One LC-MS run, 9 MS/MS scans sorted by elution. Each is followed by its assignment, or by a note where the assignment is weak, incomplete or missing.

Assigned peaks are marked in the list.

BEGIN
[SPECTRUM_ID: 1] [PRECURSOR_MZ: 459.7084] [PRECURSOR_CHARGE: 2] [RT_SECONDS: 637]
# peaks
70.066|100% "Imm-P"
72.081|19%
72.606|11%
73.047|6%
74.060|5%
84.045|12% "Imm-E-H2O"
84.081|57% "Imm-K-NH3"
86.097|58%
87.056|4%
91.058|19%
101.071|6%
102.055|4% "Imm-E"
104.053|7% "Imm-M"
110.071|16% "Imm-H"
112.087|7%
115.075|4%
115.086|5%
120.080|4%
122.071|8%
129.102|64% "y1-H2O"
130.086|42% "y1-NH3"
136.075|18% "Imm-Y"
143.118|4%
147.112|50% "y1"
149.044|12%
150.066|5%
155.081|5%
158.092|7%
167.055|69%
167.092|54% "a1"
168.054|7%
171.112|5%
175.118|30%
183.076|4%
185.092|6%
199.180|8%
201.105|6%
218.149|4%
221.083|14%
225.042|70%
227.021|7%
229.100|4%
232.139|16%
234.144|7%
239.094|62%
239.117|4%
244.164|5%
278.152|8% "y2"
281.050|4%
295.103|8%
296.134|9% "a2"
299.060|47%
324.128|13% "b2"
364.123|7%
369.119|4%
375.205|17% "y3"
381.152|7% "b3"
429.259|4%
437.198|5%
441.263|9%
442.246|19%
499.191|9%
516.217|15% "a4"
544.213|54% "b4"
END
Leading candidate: (cam)-HEGYPMK, probability 35%; H(cam)EGYPMK, probability 15%

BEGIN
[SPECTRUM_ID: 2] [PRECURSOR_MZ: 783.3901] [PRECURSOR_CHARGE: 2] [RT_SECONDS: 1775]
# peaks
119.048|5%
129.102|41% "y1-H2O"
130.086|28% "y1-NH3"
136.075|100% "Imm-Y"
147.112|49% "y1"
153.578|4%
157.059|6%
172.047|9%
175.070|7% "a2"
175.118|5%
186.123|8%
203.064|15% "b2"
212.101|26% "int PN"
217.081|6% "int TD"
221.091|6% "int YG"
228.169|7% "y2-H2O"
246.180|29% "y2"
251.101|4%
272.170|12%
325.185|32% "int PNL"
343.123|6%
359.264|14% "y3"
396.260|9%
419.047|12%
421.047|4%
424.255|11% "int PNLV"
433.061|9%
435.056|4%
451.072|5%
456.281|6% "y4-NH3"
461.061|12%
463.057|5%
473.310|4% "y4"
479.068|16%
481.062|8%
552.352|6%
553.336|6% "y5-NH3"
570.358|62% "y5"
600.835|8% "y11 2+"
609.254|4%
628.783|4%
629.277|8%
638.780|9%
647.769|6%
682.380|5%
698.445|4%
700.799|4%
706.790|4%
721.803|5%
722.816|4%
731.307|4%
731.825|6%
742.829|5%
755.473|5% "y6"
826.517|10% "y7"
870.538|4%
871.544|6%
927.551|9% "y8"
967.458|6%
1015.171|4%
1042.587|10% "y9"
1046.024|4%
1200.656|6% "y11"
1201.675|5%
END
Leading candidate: SDYGTDTAK(cam)PNLVK, probability 70%

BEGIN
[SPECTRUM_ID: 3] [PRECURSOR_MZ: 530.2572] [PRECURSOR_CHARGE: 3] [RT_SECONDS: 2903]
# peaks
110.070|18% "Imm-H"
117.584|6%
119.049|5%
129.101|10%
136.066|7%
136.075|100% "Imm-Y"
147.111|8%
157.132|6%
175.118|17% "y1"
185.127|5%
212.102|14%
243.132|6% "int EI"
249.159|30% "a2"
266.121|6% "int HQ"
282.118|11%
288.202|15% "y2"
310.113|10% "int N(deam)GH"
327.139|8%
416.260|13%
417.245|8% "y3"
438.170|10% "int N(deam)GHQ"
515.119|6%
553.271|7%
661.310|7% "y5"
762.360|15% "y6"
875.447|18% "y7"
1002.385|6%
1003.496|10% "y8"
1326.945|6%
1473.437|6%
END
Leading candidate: YLN(deam)GHQLTEDEIR, probability 90%

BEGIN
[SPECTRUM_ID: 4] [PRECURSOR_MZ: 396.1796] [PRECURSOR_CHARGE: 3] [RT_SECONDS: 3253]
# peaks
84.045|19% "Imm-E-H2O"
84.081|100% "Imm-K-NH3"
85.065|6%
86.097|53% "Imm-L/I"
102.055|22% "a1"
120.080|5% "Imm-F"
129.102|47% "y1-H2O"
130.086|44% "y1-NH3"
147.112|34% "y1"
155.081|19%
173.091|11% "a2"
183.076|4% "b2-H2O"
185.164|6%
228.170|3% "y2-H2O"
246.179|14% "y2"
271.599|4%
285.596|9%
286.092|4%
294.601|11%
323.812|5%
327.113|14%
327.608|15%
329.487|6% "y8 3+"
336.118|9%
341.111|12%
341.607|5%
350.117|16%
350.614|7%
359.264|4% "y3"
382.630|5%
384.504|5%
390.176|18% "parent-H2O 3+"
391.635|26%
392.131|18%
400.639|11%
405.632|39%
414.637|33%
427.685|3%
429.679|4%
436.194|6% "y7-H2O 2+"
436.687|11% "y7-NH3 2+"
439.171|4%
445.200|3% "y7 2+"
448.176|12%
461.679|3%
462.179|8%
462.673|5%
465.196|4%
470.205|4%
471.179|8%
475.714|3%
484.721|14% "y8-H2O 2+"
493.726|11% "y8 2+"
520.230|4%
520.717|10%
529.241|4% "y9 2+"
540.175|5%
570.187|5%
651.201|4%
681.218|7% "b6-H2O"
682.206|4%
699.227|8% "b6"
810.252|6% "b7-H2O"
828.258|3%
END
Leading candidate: EAPSFEEIVK plus a calcium ion in place of two protons (+37.947 Da), site not determined, probability 90%

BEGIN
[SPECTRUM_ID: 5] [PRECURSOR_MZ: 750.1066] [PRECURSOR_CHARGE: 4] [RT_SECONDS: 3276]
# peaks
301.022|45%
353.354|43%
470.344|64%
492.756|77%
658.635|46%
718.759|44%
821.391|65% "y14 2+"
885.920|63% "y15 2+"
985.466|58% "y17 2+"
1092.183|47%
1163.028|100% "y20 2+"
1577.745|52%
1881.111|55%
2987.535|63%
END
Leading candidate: TGESALLPEEAQESGTHDVERESLQQR via the M+1 peak, probability 60%

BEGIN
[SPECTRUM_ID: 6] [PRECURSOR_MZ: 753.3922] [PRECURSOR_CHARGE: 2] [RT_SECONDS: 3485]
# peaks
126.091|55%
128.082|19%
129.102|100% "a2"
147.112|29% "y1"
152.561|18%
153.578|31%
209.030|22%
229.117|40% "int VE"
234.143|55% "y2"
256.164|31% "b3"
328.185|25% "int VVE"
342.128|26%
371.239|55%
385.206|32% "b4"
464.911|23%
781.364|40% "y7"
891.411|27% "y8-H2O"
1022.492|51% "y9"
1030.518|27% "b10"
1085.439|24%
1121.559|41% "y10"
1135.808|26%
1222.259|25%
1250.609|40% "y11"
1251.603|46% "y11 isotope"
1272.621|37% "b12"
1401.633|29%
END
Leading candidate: GVVEVIQPGELESK with a sodium ion in place of a proton (+21.982 Da); the site is not settled, probability 40%

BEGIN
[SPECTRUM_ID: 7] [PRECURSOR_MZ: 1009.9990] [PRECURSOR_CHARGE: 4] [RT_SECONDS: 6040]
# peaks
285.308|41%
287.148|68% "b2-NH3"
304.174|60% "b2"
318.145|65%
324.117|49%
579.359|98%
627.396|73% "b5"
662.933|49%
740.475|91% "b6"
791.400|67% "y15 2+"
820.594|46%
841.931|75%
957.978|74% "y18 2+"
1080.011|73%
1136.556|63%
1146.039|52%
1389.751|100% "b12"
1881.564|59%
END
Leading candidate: FRPLLLQSGFTEQTEMNESFVAATFSRPADFGQVSK via the M+1 peak, probability 55%

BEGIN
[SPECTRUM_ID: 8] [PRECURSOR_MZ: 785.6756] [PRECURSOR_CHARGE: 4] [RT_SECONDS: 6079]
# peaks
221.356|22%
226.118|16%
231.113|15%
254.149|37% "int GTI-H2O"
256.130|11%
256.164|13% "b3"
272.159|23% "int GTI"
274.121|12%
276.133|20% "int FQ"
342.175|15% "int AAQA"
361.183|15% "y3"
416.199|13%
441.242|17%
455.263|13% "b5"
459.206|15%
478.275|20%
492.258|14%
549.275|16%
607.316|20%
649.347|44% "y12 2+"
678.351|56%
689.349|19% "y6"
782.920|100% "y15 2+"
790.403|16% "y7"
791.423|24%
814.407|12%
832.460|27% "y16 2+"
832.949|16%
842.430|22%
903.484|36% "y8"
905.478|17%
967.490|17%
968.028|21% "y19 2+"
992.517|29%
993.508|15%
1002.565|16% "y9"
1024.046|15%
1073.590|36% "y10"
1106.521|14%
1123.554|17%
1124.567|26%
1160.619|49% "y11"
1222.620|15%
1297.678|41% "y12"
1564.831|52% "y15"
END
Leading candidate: LAAQAVM(ox)VEFQGTIVPAVHSAVLTSQIGER via the M+1 peak, probability 90%

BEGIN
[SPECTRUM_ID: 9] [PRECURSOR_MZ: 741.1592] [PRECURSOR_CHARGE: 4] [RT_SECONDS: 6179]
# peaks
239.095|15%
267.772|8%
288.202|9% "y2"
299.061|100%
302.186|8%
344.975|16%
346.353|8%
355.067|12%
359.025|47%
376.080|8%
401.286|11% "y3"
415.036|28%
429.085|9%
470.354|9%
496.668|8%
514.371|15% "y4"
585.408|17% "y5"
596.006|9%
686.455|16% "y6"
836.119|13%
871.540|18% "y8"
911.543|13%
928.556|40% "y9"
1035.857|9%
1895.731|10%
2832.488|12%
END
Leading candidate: AAFGSDVADLKPINFISATIGGQTALIIR via the M+2 peak, probability 90%

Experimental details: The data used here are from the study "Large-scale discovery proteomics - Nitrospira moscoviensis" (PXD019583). The analysed material came from Nitrospira moscoviensis. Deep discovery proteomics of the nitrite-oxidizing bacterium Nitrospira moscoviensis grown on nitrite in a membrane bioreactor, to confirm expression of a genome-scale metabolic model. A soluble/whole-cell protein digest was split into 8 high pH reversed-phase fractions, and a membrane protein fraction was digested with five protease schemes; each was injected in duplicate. Recorded for this sample: run type: fraction series; strain: M-1; genome: NZ_CP011801.1; material: cells; medium: NOB mineral salts medium with nitrite; setting: membrane bioreactor, steady state; extract: soluble protein fraction, high pH reversed-phase fractionated; fraction: high pH fraction 2. Digested with trypsin. Spectra were acquired on Q Exactive.